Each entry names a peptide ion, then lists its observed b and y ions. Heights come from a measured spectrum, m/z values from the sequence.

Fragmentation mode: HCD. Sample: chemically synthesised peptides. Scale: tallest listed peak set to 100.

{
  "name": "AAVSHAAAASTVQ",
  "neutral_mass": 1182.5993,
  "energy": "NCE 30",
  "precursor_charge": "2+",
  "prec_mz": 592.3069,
  "mass_to_charge": [143.081, 147.076, 246.145, 340.180, 347.193, 375.698, 419.214, 434.225, 466.241, 469.738, 505.262, 519.272, 537.278, 608.315, 679.352, 750.389, 837.421, 938.469, 1037.537],
  "i": [2, 100, 24, 3, 2, 8, 1, 5, 4, 4, 1, 1, 14, 15, 23, 32, 12, 13, 11],
  "ion": ["b2", "y1", "y2", "b8^2+", "y3", "b9^2+", "b10^2+", "y4", "b5", "b11^2+", "y5", "b12^2+", "b6", "b7", "b8", "b9", "b10", "b11", "b12"]
}

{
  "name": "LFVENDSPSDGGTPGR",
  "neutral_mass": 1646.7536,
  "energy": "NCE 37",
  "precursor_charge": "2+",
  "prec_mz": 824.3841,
  "mass_to_charge": [175.119, 232.140, 261.160, 329.193, 360.228, 422.201, 430.241, 465.717, 487.262, 489.271, 523.231, 544.284, 603.314, 659.311, 718.341, 746.343, 843.396, 930.428, 1045.454, 1159.497, 1288.540, 1387.608, 1534.677],
  "i": [11, 3, 90, 43, 9, 5, 5, 1, 5, 2, 1, 100, 1, 14, 1, 10, 71, 54, 15, 22, 20, 10, 1],
  "ion": ["y1", "y2", "b2", "y3", "b3", "y9^2+", "y4", "y10^2+", "y5", "b4", "y11^2+", "y6", "b5", "y7", "b6", "y8", "y9", "y10", "y11", "y12", "y13", "y14", "y15"]
}

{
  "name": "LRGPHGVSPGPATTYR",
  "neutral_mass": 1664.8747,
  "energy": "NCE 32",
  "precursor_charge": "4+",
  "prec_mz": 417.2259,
  "mass_to_charge": [175.119, 270.192, 281.166, 309.677, 338.182, 354.687, 359.211, 376.209, 402.727, 439.230, 451.254, 479.764, 540.278, 561.326, 563.809, 611.315, 618.347, 708.367, 717.415, 804.448, 958.522],
  "i": [14, 1, 6, 16, 10, 7, 19, 2, 60, 20, 3, 100, 46, 8, 2, 28, 5, 4, 11, 9, 2],
  "ion": ["y1", "b2", "b5^2+", "b6^2+", "y2", "y6^2+", "b7^2+", "b12^3+", "b8^2+", "y3", "b9^2+", "b10^2+", "y4", "b5", "b12^2+", "y5", "b6", "y6", "b7", "b8", "b10"]
}

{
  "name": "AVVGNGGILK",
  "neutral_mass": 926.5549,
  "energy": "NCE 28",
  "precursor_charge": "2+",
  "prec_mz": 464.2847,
  "mass_to_charge": [147.113, 171.113, 244.166, 260.197, 270.181, 301.187, 373.281, 379.232, 430.302, 487.324, 498.267, 601.367, 658.388, 668.373, 757.457],
  "i": [15, 38, 21, 7, 3, 31, 1, 7, 2, 4, 2, 11, 66, 4, 100],
  "ion": ["y1", "b2", "y5^2+", "y2", "b3", "y6^2+", "y3", "y8^2+", "y4", "y5", "b6", "y6", "y7", "b8", "y8"]
}

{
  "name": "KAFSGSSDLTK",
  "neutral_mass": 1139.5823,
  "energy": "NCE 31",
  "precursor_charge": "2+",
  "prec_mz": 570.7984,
  "mass_to_charge": [147.113, 200.139, 248.160, 347.208, 361.245, 434.240, 497.746, 563.304, 707.357, 780.352, 794.389, 893.436, 941.457, 994.484, 1012.495],
  "i": [30, 20, 30, 9, 18, 8, 7, 7, 21, 32, 49, 16, 100, 20, 77],
  "ion": ["y1", "b2", "y2", "b3", "y3", "b4", "b10^2+", "y5", "y7", "b8", "y8", "b9", "y9", "b10", "y10"]
}

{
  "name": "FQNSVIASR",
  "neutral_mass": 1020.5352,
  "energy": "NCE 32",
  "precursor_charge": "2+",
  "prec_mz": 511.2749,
  "mass_to_charge": [175.119, 262.151, 276.134, 333.188, 390.177, 446.272, 477.209, 545.341, 632.373, 746.416, 874.474],
  "i": [10, 4, 22, 15, 2, 28, 1, 15, 25, 100, 5],
  "ion": ["y1", "y2", "b2", "y3", "b3", "y4", "b4", "y5", "y6", "y7", "y8"]
}

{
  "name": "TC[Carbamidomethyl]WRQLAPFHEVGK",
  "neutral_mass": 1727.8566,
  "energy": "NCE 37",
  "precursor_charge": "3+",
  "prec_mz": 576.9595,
  "mass_to_charge": [147.113, 204.134, 262.086, 285.156, 302.637, 303.203, 358.690, 366.666, 407.216, 423.208, 432.245, 442.735, 448.165, 458.727, 507.253, 569.304, 604.266, 641.357, 649.317, 713.838, 716.373, 732.325, 734.396, 791.883, 813.425, 814.412, 845.409, 884.462, 916.446, 997.547, 1160.567],
  "i": [27, 45, 42, 11, 6, 43, 28, 70, 41, 19, 41, 3, 2, 6, 3, 84, 42, 3, 16, 8, 46, 100, 16, 1, 100, 41, 41, 13, 60, 2, 16],
  "ion": ["y1", "y2", "b2", "y5^2+", "b4^2+", "y3", "y6^2+", "b5^2+", "y7^2+", "b6^2+", "y4", "y8^2+", "b3", "b7^2+", "b8^2+", "y5", "b4", "y11^2+", "b10^2+", "b11^2+", "y6", "b5", "y12^2+", "b13^2+", "y7", "y13^2+", "b6", "y8", "b7", "y9", "b9"]
}

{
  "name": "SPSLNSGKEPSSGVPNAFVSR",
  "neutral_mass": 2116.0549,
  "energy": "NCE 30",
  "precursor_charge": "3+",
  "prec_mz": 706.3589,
  "mass_to_charge": [175.119, 185.092, 262.151, 272.124, 361.219, 385.208, 395.714, 445.248, 450.725, 499.251, 508.288, 542.767, 579.325, 586.283, 609.317, 614.794, 643.305, 664.328, 693.368, 766.397, 771.400, 790.421, 809.913, 866.934, 889.489, 900.442, 923.476, 946.510, 966.992, 1015.519, 1033.542, 1084.527, 1120.575, 1217.627, 1228.580, 1327.649, 1346.670],
  "i": [2, 13, 3, 8, 5, 3, 49, 2, 1, 7, 6, 2, 9, 4, 3, 11, 2, 9, 12, 2, 3, 100, 4, 10, 3, 8, 4, 6, 6, 1, 4, 1, 2, 8, 6, 9, 1],
  "ion": ["y1", "b2", "y2", "b3", "y3", "b4", "y7^2+", "y8^2+", "b9^2+", "b5", "y4", "b11^2+", "y5", "b6", "y12^2+", "b13^2+", "b7", "b14^2+", "y6", "y15^2+", "b8", "y7", "y16^2+", "y17^2+", "y8", "b9", "y18^2+", "y9", "y19^2+", "y20^2+", "y10", "b11", "y11", "y12", "b13", "b14", "y13"]
}

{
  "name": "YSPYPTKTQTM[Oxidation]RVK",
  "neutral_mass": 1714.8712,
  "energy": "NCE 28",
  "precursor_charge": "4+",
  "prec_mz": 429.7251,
  "mass_to_charge": [147.113, 246.181, 251.103, 293.829, 325.686, 348.155, 389.716, 402.282, 402.561, 440.239, 456.915, 489.266, 504.287, 511.219, 518.277, 549.318, 554.811, 603.337, 650.365, 684.869, 733.395, 778.424, 879.472, 1007.567, 1108.614],
  "i": [2, 1, 14, 1, 1, 3, 1, 1, 14, 3, 5, 20, 5, 1, 10, 1, 7, 100, 1, 17, 1, 1, 2, 1, 1],
  "ion": ["y1", "y2", "b2", "y7^3+", "y5^2+", "b3", "y6^2+", "y3", "y10^3+", "y7^2+", "y11^3+", "y12^3+", "y8^2+", "b4", "y13^3+", "y4", "y9^2+", "y10^2+", "y5", "y11^2+", "y12^2+", "y6", "y7", "y8", "y9"]
}

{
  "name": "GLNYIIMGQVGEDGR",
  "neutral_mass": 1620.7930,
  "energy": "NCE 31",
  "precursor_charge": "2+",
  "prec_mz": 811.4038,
  "mass_to_charge": [171.113, 175.119, 232.140, 285.156, 347.167, 448.219, 533.231, 561.303, 632.300, 760.358, 817.380, 948.420, 1061.504, 1174.589, 1337.652],
  "i": [9, 4, 24, 35, 7, 25, 13, 9, 10, 9, 59, 63, 100, 31, 10],
  "ion": ["b2", "y1", "y2", "b3", "y3", "b4", "y5", "b5", "y6", "y7", "y8", "y9", "y10", "y11", "y12"]
}

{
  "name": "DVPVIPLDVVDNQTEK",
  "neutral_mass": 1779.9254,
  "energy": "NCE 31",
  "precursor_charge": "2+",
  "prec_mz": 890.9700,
  "mass_to_charge": [147.113, 215.103, 312.155, 411.224, 524.308, 619.305, 629.320, 685.862, 734.332, 783.922, 833.400, 932.468, 1047.495, 1160.579, 1257.632, 1370.716],
  "i": [8, 5, 21, 28, 11, 6, 10, 11, 7, 12, 4, 5, 6, 5, 100, 9],
  "ion": ["y1", "b2", "b3", "b4", "b5", "y5", "y11^2+", "y12^2+", "y6", "y14^2+", "y7", "y8", "y9", "y10", "y11", "y12"]
}

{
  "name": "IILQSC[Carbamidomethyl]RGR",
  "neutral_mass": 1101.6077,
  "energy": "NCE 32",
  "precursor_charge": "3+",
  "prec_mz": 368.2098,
  "mass_to_charge": [175.119, 227.175, 232.140, 274.640, 318.156, 382.185, 388.242, 438.727, 495.269, 548.272, 635.304, 763.363, 876.447],
  "i": [5, 7, 5, 1, 5, 13, 1, 100, 47, 1, 4, 2, 1],
  "ion": ["y1", "b2", "y2", "y4^2+", "y5^2+", "y6^2+", "y3", "y7^2+", "y8^2+", "y4", "y5", "y6", "y7"]
}

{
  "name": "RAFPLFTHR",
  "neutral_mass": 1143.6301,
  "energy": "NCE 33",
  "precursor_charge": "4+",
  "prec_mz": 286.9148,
  "mass_to_charge": [175.119, 207.116, 228.146, 312.178, 375.214, 413.226, 560.294, 673.378],
  "i": [61, 7, 100, 22, 36, 44, 55, 29],
  "ion": ["y1", "y3^2+", "b2", "y2", "b3", "y3", "y4", "y5"]
}